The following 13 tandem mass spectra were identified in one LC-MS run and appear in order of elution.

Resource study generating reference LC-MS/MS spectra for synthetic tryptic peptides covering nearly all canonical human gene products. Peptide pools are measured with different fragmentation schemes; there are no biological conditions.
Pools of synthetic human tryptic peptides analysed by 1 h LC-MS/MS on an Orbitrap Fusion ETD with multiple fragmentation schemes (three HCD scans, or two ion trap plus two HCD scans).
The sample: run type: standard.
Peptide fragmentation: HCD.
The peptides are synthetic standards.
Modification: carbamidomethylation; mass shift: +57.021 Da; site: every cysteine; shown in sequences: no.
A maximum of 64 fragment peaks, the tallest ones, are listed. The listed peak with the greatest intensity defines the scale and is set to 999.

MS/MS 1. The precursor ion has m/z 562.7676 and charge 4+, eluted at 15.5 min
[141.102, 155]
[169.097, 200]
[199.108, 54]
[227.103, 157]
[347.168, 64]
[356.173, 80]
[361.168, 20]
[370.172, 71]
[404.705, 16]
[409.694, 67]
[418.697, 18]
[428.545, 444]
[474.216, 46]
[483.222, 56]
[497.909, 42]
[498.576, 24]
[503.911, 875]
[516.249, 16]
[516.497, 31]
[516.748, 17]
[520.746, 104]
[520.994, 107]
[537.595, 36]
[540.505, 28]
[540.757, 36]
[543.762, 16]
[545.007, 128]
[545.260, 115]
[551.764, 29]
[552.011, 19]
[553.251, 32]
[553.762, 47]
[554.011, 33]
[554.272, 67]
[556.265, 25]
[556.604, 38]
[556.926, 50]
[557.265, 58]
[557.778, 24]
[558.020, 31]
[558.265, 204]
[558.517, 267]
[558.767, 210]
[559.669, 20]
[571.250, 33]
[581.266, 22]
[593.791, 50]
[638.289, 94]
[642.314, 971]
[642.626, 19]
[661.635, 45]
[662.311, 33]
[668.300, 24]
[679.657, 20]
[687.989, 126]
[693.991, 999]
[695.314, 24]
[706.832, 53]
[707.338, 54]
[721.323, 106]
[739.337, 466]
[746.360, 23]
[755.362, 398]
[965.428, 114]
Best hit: APPGGGGSGTPEPGCCAPRGRPR
Confidence in the match: 90%
Calculated monoisotopic mass: 2247.0386 Da
Annotation:
- y10++, 593.791
- y11++, 642.314
- y11+++, 428.545
- y12++, 706.832
- y13++, 755.362
- y13+++, 503.911
- y14+++, 537.595
- y15+++, 556.604
- y19+++, 642.626
- y20+++, 661.635
- y21+++, 693.991
- y21++++, 520.746
- y22++++, 545.007
- b2+, 169.097
- b8+, 581.266
- b9+, 638.289
- b10+, 739.337
- b12+, 965.428
- y13-H2O++, 746.360
- b10-H2O+, 721.323
- a2+, 141.102
- parent-H2O++++, 558.265
- parent-NH3++++, 558.517
- internal TP, 199.108
- internal PE, 227.103
- y21++++ iso1, 520.994
- y22++++ iso1, 545.260
- parent-NH3++++ iso1, 558.767
- y12++ iso1, 707.338

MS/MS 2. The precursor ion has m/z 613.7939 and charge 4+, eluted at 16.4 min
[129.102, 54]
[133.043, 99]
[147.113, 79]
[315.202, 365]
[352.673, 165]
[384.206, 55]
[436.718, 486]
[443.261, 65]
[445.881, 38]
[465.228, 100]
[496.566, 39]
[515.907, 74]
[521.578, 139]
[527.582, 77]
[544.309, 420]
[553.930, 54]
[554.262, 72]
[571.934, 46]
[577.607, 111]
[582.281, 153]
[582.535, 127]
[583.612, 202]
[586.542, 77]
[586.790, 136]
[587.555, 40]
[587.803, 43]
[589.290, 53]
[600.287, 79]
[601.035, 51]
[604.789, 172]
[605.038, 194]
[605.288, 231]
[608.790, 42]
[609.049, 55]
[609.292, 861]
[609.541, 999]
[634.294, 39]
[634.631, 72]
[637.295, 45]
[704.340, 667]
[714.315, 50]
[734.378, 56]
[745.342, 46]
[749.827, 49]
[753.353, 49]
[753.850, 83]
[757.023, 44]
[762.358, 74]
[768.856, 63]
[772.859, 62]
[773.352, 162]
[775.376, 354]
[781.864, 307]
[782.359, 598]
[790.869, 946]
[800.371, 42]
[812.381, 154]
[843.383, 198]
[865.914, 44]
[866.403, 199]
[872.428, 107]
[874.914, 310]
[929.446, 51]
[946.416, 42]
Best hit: QGKPDLQSQDHTSTGPACTQPAK
Confidence in the match: 99%
Calculated monoisotopic mass: 2451.1449 Da
Annotation:
- y1+, 147.113
- y3+, 315.202
- y4+, 443.261
- y5+, 544.309
- y6+, 704.340
- y6++, 352.673
- y7+, 775.376
- y8+, 872.428
- y8++, 436.718
- y9+, 929.446
- y9++, 465.228
- y16++, 843.383
- b7++, 384.206
- b12+++, 445.881
- b14++, 762.358
- b15++, 790.869
- b15+++, 527.582
- b17++, 874.914
- b17+++, 583.612
- y1-H2O+, 129.102
- b11-H2O++, 608.790
- b14-H2O++, 753.353
- b14-NH3++, 753.850
- b15-H2O++, 781.864
- b15-NH3++, 782.359
- b17-H2O++, 865.914
- b17-NH3++, 866.403
- b18-NH3++, 946.416
- parent-H2O++++, 609.292
- parent-NH3++++, 609.541
- imm(C(cam)), 133.043

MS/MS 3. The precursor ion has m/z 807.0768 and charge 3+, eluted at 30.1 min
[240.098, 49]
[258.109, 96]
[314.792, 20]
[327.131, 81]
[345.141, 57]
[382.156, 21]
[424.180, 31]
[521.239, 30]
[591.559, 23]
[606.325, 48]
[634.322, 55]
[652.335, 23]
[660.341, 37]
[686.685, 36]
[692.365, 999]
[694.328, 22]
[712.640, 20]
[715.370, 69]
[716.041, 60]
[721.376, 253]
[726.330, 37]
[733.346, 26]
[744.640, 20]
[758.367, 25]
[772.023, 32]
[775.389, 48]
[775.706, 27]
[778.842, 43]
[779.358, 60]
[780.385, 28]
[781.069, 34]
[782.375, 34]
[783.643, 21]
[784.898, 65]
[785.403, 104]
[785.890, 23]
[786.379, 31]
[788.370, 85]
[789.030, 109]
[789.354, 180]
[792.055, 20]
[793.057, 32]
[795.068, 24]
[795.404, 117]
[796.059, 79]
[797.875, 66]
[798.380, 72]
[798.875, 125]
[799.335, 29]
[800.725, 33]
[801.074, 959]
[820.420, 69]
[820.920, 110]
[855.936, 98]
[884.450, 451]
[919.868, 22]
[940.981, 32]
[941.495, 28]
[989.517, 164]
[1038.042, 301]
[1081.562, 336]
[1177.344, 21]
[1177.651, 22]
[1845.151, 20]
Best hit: EQSPPLGAAPSSALSHQGWKNTR
Confidence in the match: 90%
Calculated monoisotopic mass: 2418.2040 Da
Annotation:
- y14++, 784.898
- y15++, 820.420
- y16++, 855.936
- y17++, 884.450
- y18++, 940.981
- y19++, 989.517
- y20++, 1038.042
- y20+++, 692.365
- y21++, 1081.562
- y21+++, 721.376
- b2+, 258.109
- b3+, 345.141
- b6+, 652.335
- b8+, 780.385
- b2-H2O+, 240.098
- b3-H2O+, 327.131
- b4-H2O+, 424.180
- b5-H2O+, 521.239
- b6-H2O+, 634.322
- parent-H2O+++, 801.074
- y14++ iso1, 785.403
- y15++ iso1, 820.920

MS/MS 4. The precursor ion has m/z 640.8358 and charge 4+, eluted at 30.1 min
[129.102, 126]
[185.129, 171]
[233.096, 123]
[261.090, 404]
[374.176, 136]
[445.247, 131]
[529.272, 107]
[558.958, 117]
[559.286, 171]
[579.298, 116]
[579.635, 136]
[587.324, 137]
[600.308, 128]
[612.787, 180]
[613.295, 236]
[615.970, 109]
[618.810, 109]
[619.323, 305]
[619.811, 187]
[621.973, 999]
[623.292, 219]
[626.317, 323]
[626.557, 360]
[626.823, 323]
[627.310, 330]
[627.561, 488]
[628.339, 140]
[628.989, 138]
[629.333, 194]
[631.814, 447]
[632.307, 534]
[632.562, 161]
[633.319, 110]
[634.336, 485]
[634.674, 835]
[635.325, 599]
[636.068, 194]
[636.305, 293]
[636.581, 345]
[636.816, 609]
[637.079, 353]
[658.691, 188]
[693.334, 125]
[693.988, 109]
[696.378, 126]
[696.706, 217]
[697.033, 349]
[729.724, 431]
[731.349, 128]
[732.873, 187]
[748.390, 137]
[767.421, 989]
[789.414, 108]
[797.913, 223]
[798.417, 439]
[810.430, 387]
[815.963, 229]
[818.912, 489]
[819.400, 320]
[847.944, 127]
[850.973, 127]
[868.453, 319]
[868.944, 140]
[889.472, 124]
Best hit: MEIVNPITGKPEPHQPSSDKVTR
Confidence in the match: 90%
Calculated monoisotopic mass: 2559.3115 Da
Annotation:
- y8+, 889.472
- y8++, 445.247
- y11++, 626.317
- y18+++, 658.691
- y19+++, 696.706
- y20+++, 729.724
- y21+++, 767.421
- y22+++, 810.430
- b2+, 261.090
- b3+, 374.176
- b17+++, 619.323
- a2+, 233.096
- parent-NH3++++, 636.581
- y11++ iso1, 626.823

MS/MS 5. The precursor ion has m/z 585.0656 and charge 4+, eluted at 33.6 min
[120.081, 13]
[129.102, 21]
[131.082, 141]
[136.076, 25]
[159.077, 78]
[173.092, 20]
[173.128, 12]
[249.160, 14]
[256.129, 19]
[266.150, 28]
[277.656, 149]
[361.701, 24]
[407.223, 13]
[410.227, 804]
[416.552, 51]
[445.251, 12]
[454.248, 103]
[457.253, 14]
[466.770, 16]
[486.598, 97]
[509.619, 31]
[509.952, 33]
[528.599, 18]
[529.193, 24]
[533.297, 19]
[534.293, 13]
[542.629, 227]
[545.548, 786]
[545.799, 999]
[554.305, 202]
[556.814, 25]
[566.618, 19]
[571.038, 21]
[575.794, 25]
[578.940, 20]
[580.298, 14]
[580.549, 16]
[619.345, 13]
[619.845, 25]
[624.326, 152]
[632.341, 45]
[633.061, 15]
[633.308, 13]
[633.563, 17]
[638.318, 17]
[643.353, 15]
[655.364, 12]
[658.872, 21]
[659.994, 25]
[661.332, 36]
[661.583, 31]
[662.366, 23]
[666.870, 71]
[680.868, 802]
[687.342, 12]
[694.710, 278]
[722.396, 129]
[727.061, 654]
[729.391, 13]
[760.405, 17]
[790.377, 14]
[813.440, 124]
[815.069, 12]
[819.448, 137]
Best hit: SAPPGPAWRPPGPHLPPAPGQPR
Confidence in the match: 90%
Calculated monoisotopic mass: 2336.2291 Da
Annotation:
- y4+, 457.253
- y5+, 554.305
- y5++, 277.656
- y7+, 722.396
- y7++, 361.701
- y8+, 819.448
- y8++, 410.227
- y9++, 466.770
- y18+++, 643.353
- y19+++, 662.366
- y20+++, 694.710
- y21+++, 727.061
- y21++++, 545.548
- b2+, 159.077
- b3+, 256.129
- a2+, 131.082
- internal APP, 266.150
- y21++++ iso1, 545.799

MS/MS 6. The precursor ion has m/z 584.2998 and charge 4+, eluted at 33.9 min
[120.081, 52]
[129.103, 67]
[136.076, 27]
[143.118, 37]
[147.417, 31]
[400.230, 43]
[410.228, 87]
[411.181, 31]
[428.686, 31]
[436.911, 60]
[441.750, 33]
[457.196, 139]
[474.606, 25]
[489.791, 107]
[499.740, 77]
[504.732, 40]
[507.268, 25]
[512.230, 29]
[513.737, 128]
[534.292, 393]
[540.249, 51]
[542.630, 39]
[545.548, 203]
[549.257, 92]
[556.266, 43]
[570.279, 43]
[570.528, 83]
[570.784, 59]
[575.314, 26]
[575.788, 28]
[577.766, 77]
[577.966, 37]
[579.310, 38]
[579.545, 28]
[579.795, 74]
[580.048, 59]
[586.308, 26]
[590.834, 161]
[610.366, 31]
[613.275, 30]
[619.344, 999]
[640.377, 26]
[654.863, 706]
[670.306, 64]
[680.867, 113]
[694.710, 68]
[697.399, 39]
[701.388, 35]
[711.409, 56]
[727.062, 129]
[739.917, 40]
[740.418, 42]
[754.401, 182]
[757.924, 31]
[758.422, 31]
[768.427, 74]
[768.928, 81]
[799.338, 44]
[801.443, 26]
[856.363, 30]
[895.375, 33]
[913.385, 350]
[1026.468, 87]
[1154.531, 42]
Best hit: CHITTGEGGLAGLGQKPAWGPAR
Confidence in the match: 99%
Calculated monoisotopic mass: 2333.1699 Da
Annotation:
- y4+, 400.230
- y5+, 586.308
- y7+, 754.401
- y8++, 441.750
- y10++, 534.292
- y11++, 590.834
- y12++, 619.344
- y13++, 654.863
- y13+++, 436.911
- y14++, 711.409
- y14+++, 474.606
- y15++, 739.917
- y16++, 768.427
- b3+, 411.181
- b4+, 512.230
- b5+, 613.275
- b7+, 799.338
- b8+, 856.363
- b8++, 428.686
- b9+, 913.385
- b9++, 457.196
- b10+, 1026.468
- b10++, 513.737
- b11++, 549.257
- b12+, 1154.531
- b12++, 577.766
- b9-H2O+, 895.375
- b10-H2O++, 504.732
- b11-H2O++, 540.249
- parent-H2O++++, 579.795
- parent-NH3++++, 580.048
- y15++ iso1, 740.418
- y16++ iso1, 768.928

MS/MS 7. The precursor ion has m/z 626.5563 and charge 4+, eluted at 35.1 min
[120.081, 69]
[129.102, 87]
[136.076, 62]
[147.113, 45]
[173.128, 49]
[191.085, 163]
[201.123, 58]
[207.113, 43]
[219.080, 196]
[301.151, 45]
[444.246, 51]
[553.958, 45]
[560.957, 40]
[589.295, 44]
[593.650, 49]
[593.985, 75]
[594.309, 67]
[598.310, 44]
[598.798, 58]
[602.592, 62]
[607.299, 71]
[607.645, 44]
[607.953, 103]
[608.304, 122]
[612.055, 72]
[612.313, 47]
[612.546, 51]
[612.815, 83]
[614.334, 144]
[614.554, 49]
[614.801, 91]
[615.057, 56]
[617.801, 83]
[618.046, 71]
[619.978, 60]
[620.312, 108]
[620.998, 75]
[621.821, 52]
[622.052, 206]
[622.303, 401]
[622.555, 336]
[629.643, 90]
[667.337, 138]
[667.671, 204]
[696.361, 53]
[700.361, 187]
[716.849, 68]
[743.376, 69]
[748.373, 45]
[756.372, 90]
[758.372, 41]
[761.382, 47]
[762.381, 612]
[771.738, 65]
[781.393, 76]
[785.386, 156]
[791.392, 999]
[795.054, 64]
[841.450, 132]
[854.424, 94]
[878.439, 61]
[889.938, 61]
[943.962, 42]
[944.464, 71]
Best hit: MSGEVIMGHSSLNCYIRVGAGHK
Confidence in the match: 90%
Calculated monoisotopic mass: 2502.1930 Da
Annotation:
- y1+, 147.113
- y14++, 781.393
- y16++, 878.439
- y17++, 943.962
- y17+++, 629.643
- y18+++, 667.337
- y19+++, 700.361
- y20+++, 743.376
- y21+++, 762.381
- y22+++, 791.392
- b2+, 219.080
- y1-H2O+, 129.102
- a2+, 191.085
- parent-H2O++++, 622.052
- parent-NH3++++, 622.303
- internal SL-CO, 173.128
- internal SL, 201.123
- imm(Y), 136.076
- parent-NH3++++ iso1, 622.555
- y18+++ iso1, 667.671
- y17++ iso1, 944.464

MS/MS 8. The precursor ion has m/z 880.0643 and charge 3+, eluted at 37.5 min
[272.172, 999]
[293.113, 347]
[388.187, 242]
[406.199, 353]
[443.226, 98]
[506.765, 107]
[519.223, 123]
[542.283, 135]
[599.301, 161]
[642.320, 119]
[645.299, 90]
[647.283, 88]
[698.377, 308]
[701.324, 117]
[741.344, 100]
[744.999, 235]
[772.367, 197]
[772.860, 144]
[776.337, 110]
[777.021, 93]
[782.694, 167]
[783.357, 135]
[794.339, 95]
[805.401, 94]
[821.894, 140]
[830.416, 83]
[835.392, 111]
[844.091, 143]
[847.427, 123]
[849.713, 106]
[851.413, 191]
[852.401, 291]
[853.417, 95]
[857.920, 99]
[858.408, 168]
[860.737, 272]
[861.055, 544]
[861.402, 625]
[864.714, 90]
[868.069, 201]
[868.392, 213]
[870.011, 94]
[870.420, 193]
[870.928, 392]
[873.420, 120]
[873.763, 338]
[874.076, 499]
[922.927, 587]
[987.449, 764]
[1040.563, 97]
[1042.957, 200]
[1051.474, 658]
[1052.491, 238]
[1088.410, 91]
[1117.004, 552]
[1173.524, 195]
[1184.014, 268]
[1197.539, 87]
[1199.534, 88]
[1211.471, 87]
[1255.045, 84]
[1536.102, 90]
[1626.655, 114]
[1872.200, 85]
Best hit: EYLMQESDVEMAEAPASVRDDPR
Confidence in the match: 99%
Calculated monoisotopic mass: 2637.1687 Da
Annotation:
- y2+, 272.172
- y9++, 506.765
- y10++, 542.283
- y12++, 642.320
- y14++, 772.367
- y15++, 821.894
- y17++, 922.927
- y18++, 987.449
- y19++, 1051.474
- y20++, 1117.004
- y20+++, 744.999
- y21++, 1173.524
- y21+++, 782.694
- b2+, 293.113
- b3+, 406.199
- b6+, 794.339
- b14+, 1626.655
- b21++, 1184.014
- y16-H2O++, 870.420
- y19-NH3++, 1042.957
- b3-H2O+, 388.187
- b4-H2O+, 519.223
- b5-H2O+, 647.283
- b6-H2O+, 776.337
- parent-H2O+++, 874.076
- y16-H2O++ iso1, 870.928

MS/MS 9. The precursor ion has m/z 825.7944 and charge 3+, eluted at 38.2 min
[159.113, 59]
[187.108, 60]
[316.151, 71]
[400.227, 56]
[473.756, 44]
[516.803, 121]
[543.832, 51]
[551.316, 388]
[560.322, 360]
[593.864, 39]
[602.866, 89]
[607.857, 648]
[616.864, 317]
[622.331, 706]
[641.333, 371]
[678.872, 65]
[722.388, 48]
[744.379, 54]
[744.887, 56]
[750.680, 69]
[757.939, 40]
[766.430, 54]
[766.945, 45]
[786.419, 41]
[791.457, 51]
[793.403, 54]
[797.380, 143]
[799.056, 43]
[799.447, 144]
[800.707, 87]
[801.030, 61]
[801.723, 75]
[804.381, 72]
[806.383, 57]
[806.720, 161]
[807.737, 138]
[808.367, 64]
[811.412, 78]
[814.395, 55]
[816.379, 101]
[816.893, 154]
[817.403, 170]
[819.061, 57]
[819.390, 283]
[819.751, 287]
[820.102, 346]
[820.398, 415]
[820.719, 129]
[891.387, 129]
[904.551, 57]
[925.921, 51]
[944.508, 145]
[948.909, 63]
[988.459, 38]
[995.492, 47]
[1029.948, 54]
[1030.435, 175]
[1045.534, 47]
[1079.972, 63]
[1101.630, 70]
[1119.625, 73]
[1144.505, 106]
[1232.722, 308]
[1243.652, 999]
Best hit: VPRPMPLIQSIPTTPEASGVKEK
Confidence in the match: 90%
Calculated monoisotopic mass: 2474.3567 Da
Annotation:
- y9+, 944.508
- y10+, 1045.534
- y12+, 1243.652
- y12++, 622.331
- y13++, 678.872
- y14++, 722.388
- y15++, 786.419
- b7+, 791.457
- b8+, 904.551
- b9++, 516.803
- b10+, 1119.625
- b10++, 560.322
- b11+, 1232.722
- b11++, 616.864
- b14++, 766.430
- b10-H2O+, 1101.630
- b10-H2O++, 551.316
- b11-H2O++, 607.857
- parent-NH3+++, 820.102

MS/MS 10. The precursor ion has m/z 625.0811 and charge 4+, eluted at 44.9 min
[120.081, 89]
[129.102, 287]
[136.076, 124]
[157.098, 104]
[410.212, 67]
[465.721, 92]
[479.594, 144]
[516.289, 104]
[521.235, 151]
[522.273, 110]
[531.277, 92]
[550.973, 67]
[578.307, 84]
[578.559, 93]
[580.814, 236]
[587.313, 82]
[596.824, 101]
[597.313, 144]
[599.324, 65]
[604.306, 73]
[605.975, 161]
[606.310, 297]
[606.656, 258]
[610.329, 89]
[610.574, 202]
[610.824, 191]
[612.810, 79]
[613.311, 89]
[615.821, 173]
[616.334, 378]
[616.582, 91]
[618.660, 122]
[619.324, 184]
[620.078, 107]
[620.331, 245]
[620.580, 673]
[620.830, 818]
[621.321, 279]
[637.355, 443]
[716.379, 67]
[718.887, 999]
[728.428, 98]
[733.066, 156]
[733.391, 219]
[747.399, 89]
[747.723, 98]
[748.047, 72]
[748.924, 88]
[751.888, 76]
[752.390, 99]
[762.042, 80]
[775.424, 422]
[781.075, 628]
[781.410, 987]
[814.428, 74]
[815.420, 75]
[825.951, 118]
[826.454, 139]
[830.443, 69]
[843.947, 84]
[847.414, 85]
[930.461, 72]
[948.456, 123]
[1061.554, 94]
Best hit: GVTGHFTFTLYLETPKPSISSSK
Confidence in the match: 90%
Calculated monoisotopic mass: 2496.2900 Da
Annotation:
- y10++, 516.289
- y11++, 580.814
- y12++, 637.355
- y13++, 718.887
- y13+++, 479.594
- y14++, 775.424
- y15++, 825.951
- y15+++, 550.973
- y20+++, 747.399
- y21+++, 781.075
- y22++++, 610.824
- b2+, 157.098
- b8+, 847.414
- b9+, 948.456
- b10+, 1061.554
- b10++, 531.277
- b11++, 612.810
- b9-H2O+, 930.461
- b9-H2O++, 465.721
- b10-H2O++, 522.273
- a2+, 129.102
- parent-H2O++++, 620.580
- parent-NH3++++, 620.830
- imm(F), 120.081
- imm(Y), 136.076
- b11++ iso1, 613.311
- y21+++ iso1, 781.410
- y15++ iso1, 826.454

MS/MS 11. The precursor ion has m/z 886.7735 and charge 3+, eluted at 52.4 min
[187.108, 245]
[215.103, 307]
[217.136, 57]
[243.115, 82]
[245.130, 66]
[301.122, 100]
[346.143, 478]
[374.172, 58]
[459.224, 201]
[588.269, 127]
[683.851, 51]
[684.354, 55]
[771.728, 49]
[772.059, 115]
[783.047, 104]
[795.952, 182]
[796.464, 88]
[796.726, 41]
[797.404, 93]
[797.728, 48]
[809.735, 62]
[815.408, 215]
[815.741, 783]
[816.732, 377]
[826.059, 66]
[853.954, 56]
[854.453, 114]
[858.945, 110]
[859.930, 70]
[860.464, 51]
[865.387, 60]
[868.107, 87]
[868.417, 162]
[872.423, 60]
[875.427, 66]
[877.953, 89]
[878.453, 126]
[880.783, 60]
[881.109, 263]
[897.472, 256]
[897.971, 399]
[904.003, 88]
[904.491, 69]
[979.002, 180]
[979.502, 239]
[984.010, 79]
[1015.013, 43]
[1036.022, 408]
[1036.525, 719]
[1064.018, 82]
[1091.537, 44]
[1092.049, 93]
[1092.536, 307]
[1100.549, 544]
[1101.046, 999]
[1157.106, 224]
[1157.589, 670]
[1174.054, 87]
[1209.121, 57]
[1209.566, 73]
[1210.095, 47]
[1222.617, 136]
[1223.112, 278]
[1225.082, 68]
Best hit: DVMLENYSNLISLDLESSCVTKK
Confidence in the match: 90%
Calculated monoisotopic mass: 2657.2928 Da
Annotation:
- y12++, 683.851
- y15++, 853.954
- y16++, 897.472
- y17++, 979.002
- y18++, 1036.022
- y19++, 1100.549
- y20+++, 771.728
- y21++, 1222.617
- y21+++, 815.408
- b2+, 215.103
- b3+, 346.143
- b4+, 459.224
- b5+, 588.269
- b7+, 865.387
- y19-H2O++, 1091.537
- a2+, 187.108
- parent-NH3+++, 881.109
- internal MLE, 374.172
- y12++ iso1, 684.354
- y20+++ iso1, 772.059
- y16++ iso1, 897.971
- y17++ iso1, 979.502
- y18++ iso1, 1036.525
- y19-H2O++ iso1, 1092.049
- y19++ iso1, 1101.046
- y21++ iso1, 1223.112

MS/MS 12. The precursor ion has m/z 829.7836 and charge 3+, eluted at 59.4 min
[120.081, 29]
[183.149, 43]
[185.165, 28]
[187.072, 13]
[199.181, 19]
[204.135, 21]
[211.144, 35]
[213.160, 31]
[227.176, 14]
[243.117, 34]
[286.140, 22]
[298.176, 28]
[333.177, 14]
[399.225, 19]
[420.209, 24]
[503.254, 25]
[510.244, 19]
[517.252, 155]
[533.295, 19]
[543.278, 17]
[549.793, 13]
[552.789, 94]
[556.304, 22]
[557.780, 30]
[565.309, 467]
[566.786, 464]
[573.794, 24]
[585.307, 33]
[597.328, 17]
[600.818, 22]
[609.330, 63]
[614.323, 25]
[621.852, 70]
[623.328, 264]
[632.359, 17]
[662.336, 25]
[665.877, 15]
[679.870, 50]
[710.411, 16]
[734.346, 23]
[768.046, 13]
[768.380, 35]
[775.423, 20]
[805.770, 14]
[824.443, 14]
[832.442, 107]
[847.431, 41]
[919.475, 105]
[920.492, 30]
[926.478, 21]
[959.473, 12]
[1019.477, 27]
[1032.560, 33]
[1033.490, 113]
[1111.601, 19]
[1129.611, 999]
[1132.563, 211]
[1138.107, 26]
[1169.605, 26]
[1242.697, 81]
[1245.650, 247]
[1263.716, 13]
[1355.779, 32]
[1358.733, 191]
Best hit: FSRDDIIGEVLIPLSGIELSEGK
Confidence in the match: 99%
Calculated monoisotopic mass: 2486.3268 Da
Annotation:
- y2+, 204.135
- y3+, 333.177
- y4+, 420.209
- y5+, 533.295
- y6+, 662.336
- y7+, 775.423
- y8+, 832.442
- y9+, 919.475
- y10+, 1032.560
- y11+, 1129.611
- y11++, 565.309
- y12+, 1242.697
- y12++, 621.852
- y13+, 1355.779
- b6+, 734.346
- b7+, 847.431
- b9+, 1033.490
- b9++, 517.252
- b10+, 1132.563
- b10++, 566.786
- b11+, 1245.650
- b11++, 623.328
- b12+, 1358.733
- b12++, 679.870
- y11-H2O+, 1111.601
- y11-H2O++, 556.304
- b10-H2O++, 557.780
- b11-H2O++, 614.323
- internal IP-CO, 183.149
- internal VL-CO, 185.165
- internal GE, 187.072
- internal II-CO, 199.181
- internal IP, 211.144
- internal VL, 213.160
- internal II, 227.176
- internal GEV, 286.140
- internal PLS, 298.176
- internal DIIG, 399.225
- internal PLSGIE, 597.328
- imm(F), 120.081

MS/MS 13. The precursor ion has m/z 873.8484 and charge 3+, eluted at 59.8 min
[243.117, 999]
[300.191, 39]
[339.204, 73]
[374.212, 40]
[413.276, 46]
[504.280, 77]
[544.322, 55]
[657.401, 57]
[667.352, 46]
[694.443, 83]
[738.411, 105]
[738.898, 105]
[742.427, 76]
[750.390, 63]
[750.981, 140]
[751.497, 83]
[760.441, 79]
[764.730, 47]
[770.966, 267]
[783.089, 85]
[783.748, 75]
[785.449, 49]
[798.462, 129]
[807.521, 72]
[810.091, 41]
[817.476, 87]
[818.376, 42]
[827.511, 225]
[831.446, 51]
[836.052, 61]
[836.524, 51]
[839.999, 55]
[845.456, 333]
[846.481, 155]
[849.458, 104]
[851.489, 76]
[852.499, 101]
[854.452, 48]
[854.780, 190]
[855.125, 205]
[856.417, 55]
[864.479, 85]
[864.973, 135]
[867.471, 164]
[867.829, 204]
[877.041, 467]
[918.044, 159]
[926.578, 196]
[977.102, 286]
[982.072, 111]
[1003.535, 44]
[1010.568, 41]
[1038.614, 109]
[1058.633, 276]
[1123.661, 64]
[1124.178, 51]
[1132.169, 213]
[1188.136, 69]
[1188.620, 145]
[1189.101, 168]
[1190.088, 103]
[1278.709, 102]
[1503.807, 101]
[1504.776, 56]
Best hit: VASVFYTVVIPLLNPLIYSLRNK
Confidence in the match: 90%
Calculated monoisotopic mass: 2618.5200 Da
Annotation:
- y13++, 770.966
- y14++, 827.511
- y15++, 877.041
- y16++, 926.578
- y17++, 977.102
- y18++, 1058.633
- y19++, 1132.169
- b5+, 504.280
- b6+, 667.352
- b8+, 867.471
- y19-NH3++, 1123.661
- b4-H2O+, 339.204
- b7-H2O+, 750.390
- b8-H2O+, 849.458
- internal TVV, 300.191
- internal TVVI, 413.276